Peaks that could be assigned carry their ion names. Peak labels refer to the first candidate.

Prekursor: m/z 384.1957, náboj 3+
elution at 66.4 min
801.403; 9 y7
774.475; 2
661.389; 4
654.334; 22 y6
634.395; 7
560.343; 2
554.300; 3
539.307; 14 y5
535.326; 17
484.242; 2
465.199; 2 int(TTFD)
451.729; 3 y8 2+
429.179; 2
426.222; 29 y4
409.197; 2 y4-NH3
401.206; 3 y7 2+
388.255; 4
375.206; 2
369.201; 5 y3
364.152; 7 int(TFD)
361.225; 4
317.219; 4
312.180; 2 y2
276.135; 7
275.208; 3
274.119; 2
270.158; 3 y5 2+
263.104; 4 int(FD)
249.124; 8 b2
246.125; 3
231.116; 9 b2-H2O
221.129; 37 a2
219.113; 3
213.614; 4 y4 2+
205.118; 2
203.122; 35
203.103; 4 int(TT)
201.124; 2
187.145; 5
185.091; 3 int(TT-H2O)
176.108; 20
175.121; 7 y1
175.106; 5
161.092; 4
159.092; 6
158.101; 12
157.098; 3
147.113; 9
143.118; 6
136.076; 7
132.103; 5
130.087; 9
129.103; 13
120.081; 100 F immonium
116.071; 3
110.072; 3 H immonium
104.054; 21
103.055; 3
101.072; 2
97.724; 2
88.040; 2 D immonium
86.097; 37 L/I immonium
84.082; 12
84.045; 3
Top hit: FTTFDLGGHR
Conf.: high, 99%
Modifications: none; Chemical formula: C52H75N15O15; Monoisotopic mass: 1149.5567 Da; Explained intensity: 55%; Backbone bonds with an ion: 8 of 9; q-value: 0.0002; Protein match: small monomeric GTPase (NEMVEDRAFT_v1g234402, A7RS05); Location: 66-75; Protein's organism: Nematostella vectensis; Measured neutral mass: 1149.565 Da

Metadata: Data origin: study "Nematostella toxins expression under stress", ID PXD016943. Sample organism: Nematostella vectensis. Experimental condition: material: whole polyps (3 females pooled); strain: North Carolina population; treatment: control (20 °C, normal conditions). Peptides were generated by digestion with trypsin. Fragmentation: HCD; instrument: Q Exactive.